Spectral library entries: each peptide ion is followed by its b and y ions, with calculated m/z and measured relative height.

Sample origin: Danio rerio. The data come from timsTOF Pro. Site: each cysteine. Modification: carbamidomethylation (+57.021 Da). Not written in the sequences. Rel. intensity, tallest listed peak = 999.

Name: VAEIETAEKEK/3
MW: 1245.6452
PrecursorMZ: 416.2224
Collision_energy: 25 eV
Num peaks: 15
276.155 389 y2
300.155 389 b3
353.193 518 y6^2
404.250 416 y3
413.239 379 b4
417.714 324 y7^2
474.256 111 y8^2
533.293 805 y4
538.777 574 y9^2
542.282 250 b5
574.296 240 y10^2
604.330 574 y5
705.378 999 y6
834.420 500 y7
947.504 102 y8

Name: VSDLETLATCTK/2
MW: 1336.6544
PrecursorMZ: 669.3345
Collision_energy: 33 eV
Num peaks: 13
302.135 943 b3
408.191 295 y3
415.219 661 b4
509.239 999 y4
544.261 478 b5
580.276 760 y5
645.309 605 b6
693.360 478 y6
794.408 591 y7
829.430 380 b8
923.450 535 y8
1036.534 127 y9
1238.593 619 y11

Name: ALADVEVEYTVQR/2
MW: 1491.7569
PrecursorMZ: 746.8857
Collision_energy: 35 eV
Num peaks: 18
185.128 97 b2
256.166 225 b3
303.178 61 y2
371.193 999 b4
402.246 379 y3
470.261 164 b5
503.294 435 y4
599.304 405 b6
666.357 481 y5
698.372 138 b7
795.400 435 y6
827.415 56 b8
894.468 389 y7
990.478 46 b9
1023.511 256 y8
1122.579 46 y9
1237.606 128 y10
1308.643 143 y11

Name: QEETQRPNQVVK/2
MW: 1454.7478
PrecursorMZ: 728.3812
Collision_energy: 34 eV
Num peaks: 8
345.250 195 y3
387.151 999 b3
488.199 239 b4
616.257 413 b5
684.404 456 y6
772.358 956 b6
983.454 478 b8
1210.581 652 b10